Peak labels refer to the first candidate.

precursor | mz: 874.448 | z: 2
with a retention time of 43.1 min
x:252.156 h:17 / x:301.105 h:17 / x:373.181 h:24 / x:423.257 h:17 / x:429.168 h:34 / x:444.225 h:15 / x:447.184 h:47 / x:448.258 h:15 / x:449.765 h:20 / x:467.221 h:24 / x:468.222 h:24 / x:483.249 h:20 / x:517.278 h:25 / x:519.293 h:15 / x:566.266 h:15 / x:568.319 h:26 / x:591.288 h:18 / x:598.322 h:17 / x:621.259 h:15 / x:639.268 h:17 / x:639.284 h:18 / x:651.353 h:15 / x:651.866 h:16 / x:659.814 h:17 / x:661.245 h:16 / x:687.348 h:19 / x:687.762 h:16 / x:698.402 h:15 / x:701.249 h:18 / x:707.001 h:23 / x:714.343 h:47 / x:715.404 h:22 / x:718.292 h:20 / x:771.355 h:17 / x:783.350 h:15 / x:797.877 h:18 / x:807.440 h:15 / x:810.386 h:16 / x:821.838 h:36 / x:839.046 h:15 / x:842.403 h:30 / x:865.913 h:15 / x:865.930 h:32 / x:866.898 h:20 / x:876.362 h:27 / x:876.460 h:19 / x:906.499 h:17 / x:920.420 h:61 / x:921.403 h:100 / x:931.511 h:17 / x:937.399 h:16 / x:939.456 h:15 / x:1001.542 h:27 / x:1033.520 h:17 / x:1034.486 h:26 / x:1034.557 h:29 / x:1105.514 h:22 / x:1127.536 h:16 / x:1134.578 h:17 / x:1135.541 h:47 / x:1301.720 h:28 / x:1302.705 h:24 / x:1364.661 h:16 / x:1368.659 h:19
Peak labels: 807.440: y7, 906.499: y8 +V, 1034.557: y10 +GA, 1301.720: y13 +PGI, 651.353: y13^2, 447.184: b5, 714.343: b8 +PGI, 771.355: b9 +G, 842.403: b10 +A, 429.168: b5-H2O, 865.930: prec-NH3^2
Rank 1: TGNSSPGIGAVYLANQAK (strong)
Modifications: none; Elemental formula: C75H122N22O26; Share of listed intensity explained: 21%; Protein: Receptor-transporting protein 4 (RTP4, Q96DX8); Protein's organism: Homo sapiens; Measured neutral mass: 1746.881 Da

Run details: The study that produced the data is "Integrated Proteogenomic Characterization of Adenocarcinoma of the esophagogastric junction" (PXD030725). The sample derives from Homo sapiens. Proteins were digested with trypsin. The instrument in this experiment was autoflex.